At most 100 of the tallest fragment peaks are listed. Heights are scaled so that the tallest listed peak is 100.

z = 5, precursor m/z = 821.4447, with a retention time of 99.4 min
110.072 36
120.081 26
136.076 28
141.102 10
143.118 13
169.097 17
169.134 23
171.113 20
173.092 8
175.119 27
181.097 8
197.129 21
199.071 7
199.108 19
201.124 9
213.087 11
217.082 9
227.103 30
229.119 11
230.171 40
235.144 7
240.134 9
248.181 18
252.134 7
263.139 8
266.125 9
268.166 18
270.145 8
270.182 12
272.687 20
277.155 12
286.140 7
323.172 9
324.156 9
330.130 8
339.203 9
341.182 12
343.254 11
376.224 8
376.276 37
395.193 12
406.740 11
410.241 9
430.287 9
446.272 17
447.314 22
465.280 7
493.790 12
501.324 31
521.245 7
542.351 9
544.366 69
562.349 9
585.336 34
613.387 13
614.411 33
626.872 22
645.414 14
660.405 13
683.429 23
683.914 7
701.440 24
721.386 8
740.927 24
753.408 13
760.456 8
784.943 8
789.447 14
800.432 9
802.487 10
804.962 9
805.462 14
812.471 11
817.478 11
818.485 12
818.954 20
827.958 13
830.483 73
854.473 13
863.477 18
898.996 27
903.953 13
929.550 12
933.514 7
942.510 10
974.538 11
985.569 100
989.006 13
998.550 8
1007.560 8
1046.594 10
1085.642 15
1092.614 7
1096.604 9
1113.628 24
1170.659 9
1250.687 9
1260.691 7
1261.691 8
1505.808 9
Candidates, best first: {"[+229.1629]-LSALSEVGVIYVLTHDSIGLGEDGPTHQPVETIASLR": "confident, 99%"}
Modified residues: a TMT 6/10/11-plex tag on the N-terminus; Elemental formula: C179[13C]4H297N46[15N]O59; Calculated monoisotopic mass: 4102.1789 Da; Share of listed intensity explained: 42%; Bond coverage: 20 of 36; Observed mass: 4102.187 Da
Labelled peaks: 175.119 [y1] | 446.272 [y4] | 660.405 [y6] | 789.447 [y7] | 985.569 [y9] | 1113.628 [y10] | 1250.687 [y11] | 1505.808 [y14] | 753.408 [y14++] | 903.953 [y17++] | 989.006 [y19++] | 721.386 [y34^5] | 343.254 [b1] | 430.287 [b2] | 501.324 [b3] | 614.411 [b4] | 701.440 [b5] | 830.483 [b6] | 929.550 [b7] | 1085.642 [b9] | 1007.560 [b17++] | 1092.614 [b19++] | 1096.604 [y10-NH3] | 683.429 [b5-H2O] | 812.471 [b6-H2O] | 998.550 [b17-H2O++] | 802.487 [a6] | 270.182 [int GVI] | 286.140 [int EVG] | 376.224 [int VIY] | 110.072 [imm(H)] | 136.076 [imm(Y)] | 230.171 [intact tag]
Further peaks fit a co-eluting peptide: [+229.1629]-LAQAFGLDVDLVQAPWGK[+229.1629]PLDPEAIR, 4+, precursor 820.22. Ions: 542.351 [b3] | 585.336 [y5] | 613.387 [b4] | 760.456 [b5] | 817.478 [b6]

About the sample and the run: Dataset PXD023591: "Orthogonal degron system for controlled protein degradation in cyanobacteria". Sample: Synechococcus elongatus PCC 7942 = FACHB-805. Acetone precipitation, TFE-assisted reduction/alkylation, trypsin/LysC digestion, C18 StageTip cleanup, TMT labelling and pooling; nanoLC C18 125-min gradient on Q Exactive HF-X, top-15 HCD DDA. Protease for the digest: trypsin.